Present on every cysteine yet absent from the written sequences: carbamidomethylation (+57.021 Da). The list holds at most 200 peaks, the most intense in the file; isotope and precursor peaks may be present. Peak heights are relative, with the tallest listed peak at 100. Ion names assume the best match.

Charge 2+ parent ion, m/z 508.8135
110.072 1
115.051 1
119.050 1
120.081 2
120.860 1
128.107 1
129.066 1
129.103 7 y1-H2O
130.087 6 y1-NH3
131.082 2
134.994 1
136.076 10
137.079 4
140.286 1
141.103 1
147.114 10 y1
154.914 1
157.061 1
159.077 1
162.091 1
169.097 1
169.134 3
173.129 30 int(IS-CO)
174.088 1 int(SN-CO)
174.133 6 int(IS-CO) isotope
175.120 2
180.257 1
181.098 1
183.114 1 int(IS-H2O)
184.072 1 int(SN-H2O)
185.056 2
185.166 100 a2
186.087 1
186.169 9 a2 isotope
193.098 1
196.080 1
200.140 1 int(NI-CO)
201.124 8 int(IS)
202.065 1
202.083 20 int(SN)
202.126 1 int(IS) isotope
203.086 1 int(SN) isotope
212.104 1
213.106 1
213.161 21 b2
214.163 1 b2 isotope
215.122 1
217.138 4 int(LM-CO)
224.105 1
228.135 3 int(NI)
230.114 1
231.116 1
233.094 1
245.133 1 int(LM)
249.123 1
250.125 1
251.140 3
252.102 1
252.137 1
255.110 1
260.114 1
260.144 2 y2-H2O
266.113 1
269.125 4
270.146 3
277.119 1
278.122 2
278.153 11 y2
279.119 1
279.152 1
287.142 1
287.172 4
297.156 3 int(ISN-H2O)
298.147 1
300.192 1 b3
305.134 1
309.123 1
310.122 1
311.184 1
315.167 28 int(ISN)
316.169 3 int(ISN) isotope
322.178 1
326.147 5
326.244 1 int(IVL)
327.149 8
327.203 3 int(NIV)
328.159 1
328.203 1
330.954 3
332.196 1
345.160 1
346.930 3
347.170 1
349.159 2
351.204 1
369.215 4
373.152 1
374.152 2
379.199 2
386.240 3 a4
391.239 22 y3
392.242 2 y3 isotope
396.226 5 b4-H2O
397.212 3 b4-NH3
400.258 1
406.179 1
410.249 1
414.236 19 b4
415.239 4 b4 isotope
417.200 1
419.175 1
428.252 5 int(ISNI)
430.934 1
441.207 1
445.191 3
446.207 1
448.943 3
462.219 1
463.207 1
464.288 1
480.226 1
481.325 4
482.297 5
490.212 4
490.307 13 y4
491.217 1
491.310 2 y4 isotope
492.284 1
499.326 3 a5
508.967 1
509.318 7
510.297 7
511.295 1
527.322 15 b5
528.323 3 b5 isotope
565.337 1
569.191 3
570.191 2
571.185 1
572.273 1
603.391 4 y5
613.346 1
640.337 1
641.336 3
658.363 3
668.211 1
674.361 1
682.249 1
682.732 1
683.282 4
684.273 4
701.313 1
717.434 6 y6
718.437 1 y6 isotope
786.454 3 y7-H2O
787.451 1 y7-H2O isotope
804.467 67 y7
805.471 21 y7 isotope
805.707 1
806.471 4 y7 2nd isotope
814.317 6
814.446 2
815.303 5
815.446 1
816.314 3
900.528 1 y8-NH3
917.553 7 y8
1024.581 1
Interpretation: VISNIVLMK (0.99)
Modifications: none
Chemical formula: C46H85N11O12S
Calculated monoisotopic mass: 1015.6100 Da
Explained intensity: 71%
Protein's organism: Homo sapiens
Measured neutral mass: 1015.612 Da

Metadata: The biological material was derived from Homo sapiens. The fragmentation method was HCD.